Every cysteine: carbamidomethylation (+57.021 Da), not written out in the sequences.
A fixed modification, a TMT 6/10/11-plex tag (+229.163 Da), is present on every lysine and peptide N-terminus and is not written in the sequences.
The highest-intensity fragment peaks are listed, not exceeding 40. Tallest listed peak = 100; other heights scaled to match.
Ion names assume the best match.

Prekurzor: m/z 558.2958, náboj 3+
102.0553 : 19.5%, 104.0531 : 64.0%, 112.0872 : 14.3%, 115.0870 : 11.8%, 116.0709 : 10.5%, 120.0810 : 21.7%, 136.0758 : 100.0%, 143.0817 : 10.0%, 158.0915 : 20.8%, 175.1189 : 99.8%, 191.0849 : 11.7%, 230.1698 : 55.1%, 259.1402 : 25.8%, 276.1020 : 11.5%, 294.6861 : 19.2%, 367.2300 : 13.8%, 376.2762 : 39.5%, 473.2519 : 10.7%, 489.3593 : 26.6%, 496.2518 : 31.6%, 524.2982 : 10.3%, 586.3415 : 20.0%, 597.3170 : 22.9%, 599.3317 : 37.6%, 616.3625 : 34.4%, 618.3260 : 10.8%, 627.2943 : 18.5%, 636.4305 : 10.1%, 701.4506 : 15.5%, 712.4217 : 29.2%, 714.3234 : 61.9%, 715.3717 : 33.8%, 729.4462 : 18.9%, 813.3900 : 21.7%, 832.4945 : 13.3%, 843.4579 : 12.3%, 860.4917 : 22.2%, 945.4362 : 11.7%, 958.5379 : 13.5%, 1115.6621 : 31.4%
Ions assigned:
  175.1189 y1 +R
  496.2518 y4 +GYT
  627.2943 y5 +M
  714.3234 y6 +S
  813.3900 y7 +V
  616.3625 b3 +RTE
  729.4462 b4 +L
  860.4917 b5 +M
  158.0915 y1-NH3
  259.1402 y2-NH3
  599.3317 b3-NH3
  712.4217 b4-NH3
  843.4579 b5-NH3
  701.4506 a4
  832.4945 a5
  276.1020 internal SMG
  102.0553 immonium E
  104.0531 immonium M
  112.0872 immonium R-NH3
  136.0758 immonium Y
  230.1698 intact tag
Candidate: RTELMVSMGYTR
Estimated confidence: high
Calculated monoisotopic mass: 1671.8639 Da
Mass error: +1.0 ppm
Share of listed intensity explained: 68%
Backbone bonds with an ion: 7 of 11
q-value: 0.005
Source protein: Serine/threonine-protein kinase MARK2 (MARK2, Q7KZI7)
Taxon: Homo sapiens
Neutral mass: 1671.866 Da

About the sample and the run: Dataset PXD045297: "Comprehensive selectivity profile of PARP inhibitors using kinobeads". The sample is from Homo sapiens. Experimental condition: material: lysate mix of HEK293, K-562, HepG2 cells and placenta; method: kinobeads pull-down, TMT labelled. Digestion was done with trypsin.